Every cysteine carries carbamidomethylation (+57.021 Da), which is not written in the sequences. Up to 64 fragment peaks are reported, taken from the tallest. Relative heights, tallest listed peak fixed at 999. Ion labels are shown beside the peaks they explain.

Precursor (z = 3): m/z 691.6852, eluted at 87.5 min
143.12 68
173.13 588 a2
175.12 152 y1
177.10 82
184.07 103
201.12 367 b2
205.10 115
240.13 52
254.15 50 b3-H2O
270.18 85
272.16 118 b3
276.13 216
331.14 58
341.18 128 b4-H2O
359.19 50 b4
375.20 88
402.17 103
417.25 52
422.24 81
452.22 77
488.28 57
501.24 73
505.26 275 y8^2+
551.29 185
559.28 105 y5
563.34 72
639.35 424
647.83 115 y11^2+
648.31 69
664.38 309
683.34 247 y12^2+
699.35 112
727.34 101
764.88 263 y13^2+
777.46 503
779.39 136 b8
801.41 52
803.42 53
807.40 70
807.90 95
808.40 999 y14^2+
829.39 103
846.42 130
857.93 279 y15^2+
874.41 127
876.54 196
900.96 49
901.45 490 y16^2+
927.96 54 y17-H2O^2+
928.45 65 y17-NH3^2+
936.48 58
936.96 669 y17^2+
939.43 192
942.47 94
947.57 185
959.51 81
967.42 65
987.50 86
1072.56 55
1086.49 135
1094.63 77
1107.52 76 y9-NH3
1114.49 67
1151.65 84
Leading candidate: SLASVSYAAVDFFRPSAQ(+0.98)R, 99%
Mods: deamidation on Q18
Intensity explained: 50%
Protein: ATP-dependent RNA helicase DDX50 (DDX50, Q9BQ39)
Taxon: Homo sapiens
Order taken from the database: S1-L2, A9-D11, F12-R14, P15-Q18

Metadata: Species: Homo sapiens. Proteolytic enzyme: trypsin. Note that fragmentation was by HCD.